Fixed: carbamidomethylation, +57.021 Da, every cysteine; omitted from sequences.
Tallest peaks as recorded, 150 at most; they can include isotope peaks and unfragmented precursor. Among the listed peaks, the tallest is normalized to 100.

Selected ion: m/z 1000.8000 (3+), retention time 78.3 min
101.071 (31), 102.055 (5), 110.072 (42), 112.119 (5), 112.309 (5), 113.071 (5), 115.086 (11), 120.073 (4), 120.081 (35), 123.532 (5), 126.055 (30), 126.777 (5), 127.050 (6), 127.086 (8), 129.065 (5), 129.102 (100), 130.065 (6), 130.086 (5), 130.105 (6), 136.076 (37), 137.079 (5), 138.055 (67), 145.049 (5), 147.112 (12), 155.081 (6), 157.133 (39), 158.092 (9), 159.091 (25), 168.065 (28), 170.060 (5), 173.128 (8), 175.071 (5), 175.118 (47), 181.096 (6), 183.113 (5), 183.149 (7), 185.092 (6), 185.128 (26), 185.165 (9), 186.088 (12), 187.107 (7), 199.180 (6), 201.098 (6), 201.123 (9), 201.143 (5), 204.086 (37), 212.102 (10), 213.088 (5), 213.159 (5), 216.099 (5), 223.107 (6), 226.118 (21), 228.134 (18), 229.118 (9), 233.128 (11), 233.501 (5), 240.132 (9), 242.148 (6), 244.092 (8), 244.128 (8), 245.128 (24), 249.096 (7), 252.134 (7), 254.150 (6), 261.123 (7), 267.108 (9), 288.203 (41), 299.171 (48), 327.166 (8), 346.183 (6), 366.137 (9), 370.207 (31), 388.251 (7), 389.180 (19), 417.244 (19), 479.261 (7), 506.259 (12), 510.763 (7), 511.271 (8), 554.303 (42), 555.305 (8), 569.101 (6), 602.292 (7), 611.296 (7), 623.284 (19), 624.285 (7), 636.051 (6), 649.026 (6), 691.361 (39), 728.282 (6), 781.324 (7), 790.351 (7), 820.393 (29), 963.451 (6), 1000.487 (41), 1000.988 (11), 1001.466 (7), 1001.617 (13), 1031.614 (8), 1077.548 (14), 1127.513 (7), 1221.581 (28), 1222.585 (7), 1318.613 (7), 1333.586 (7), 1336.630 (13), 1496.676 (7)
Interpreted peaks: 175.12 y1+ +R, 288.20 y2+ +L, 417.24 y3+ +E, 554.30 y4+ +H, 691.36 y5+ +H, 346.18 y5++, 510.76 y8++ +TVE, 1077.55 y9+ +G, 1336.63 y12+ +DGS, 790.35 y14++ +DQ, 185.13 b2+ +AL, 299.17 b3+ +N, 370.21 b4+ +A, 1221.58 b10+, 158.09 y1-NH3+, 1318.61 y12-H2O+, 157.13 a2+, 101.07 imm Q, 102.06 imm E, 110.07 imm H, 120.08 imm F, 159.09 imm W, 555.31 y4+ 13C, 1222.59 b10+ 13C
Likeliest peptide: ALNAWKENFM[Oxidation]TVDQDGSGTVEHHELR
Match confidence: 99%
Close rivals: n/a
Elemental formula: C128H194N38O44S; Error: -1.7 ppm; Matched intensity: 38%; Source protein: Grancalcin (GCA, P28676); Protein's organism: Homo sapiens; Precursor neutral mass: 2999.378 Da

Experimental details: The material is from Homo sapiens. Conditions of this sample: material: peripheral blood mononuclear cells; treatment: inflammatory stimulation plus dexamethasone; extract: cytoplasmic proteins. Peptide fragmentation: HCD.